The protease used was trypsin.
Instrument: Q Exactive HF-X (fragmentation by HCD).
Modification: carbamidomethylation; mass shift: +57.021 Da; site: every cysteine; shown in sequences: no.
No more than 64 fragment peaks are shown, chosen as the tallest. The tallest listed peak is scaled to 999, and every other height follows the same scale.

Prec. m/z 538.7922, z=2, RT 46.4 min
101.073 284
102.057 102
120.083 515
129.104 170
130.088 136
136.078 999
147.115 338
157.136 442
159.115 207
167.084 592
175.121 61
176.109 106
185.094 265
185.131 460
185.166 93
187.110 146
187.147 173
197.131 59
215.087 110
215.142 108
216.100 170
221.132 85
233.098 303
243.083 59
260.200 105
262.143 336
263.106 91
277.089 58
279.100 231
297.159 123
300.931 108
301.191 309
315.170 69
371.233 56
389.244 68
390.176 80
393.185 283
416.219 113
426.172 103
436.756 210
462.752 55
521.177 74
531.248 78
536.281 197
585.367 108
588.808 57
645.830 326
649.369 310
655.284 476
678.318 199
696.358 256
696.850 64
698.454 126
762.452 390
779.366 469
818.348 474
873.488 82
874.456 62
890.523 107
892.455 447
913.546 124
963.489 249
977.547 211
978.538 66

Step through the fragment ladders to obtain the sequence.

For the precursor at m/z 538.7922 in charge state 2+, the neutral mass is 1075.570 Da.

y ions read from the C-terminal end; the starting point is water plus a proton (19.018):
y1 147.115: +128.097 = K
y3 301.191: +154.076 = tentatively G + P, order unknown
y4 416.219: +115.028 = D
y5 531.248: +115.029 = D
y6 678.318: +147.070 = F
y7 779.366: +101.048 = T
y8 892.455: +113.089 = L/I
y9 963.489: +71.034 = A
The last y ion falls 113.09 short of MH+, which corresponds to L/I

The steps fix LALTFDD<gap 154.076>K, where a mass stands for residues that they leave open. L stands for leucine or isoleucine, which have the same mass.

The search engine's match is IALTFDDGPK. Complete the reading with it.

154.076 = GP (calculated 154.074)
Peptide mass: 1075.555 Da (calculated).

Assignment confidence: 99%
Peaks accounted for: 120.083 [imm F], 129.104 [y1-H2O], 130.088 [y1-NH3], 147.115 [y1], 157.136 [a2], 185.131 [b2], 301.191 [y3], 416.219 [y4], 531.248 [y5], 678.318 [y6], 779.366 [y7], 892.455 [y8], 963.489 [y9]
Likely co-fragmented peptide: VSQLLM[Oxidation]ELK/2 at m/z 538.81, with 187.110 [b2], 260.200 [y2], 315.170 [b3], 389.244 [y3], 536.281 [y4], 649.369 [y5], 762.452 [y6], 977.547 [y8]